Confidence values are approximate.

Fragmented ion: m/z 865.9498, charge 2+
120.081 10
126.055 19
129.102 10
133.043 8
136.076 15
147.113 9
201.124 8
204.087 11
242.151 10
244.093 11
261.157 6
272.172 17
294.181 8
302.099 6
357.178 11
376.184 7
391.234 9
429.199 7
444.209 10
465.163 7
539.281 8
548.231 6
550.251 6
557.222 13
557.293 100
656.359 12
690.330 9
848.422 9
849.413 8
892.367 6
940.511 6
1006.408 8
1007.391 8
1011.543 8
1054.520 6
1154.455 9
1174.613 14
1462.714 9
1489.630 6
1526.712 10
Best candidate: LSDQLYANAVVPPSEK
Confidence: secure, 99%
Monoisotopic mass: 1729.8887 Da
Intensity explained: 52%
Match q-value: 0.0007
Protein: Prefoldin subunit 3 (LOC116286305, A0A6P8H7D5)
Location: 114-129
Neutral mass: 1729.885 Da
Order taken from the database: L1-S2, D3-Q4, N8-V10, P12-E15
Matched peaks: 557.293 b5, 136.076 immonium Y, 1174.613 b11, 656.359 y6, 357.178 internal DQL, 244.093 internal DQ, 129.102 y1-H2O, 444.209 b4, 242.151 internal QL, 147.113 y1, 1011.543 y10, 294.181 internal VPP, 201.124 b2, 539.281 b5-H2O, 940.511 y9

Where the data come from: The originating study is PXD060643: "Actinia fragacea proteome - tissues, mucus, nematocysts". This one is from Actinia fragacea. Sample conditions: extract: SDT buffer protein extract, trypsin digest. Proteins were cut into peptides with trypsin. Fragmentation by HCD; spectra measured on Q Exactive HF.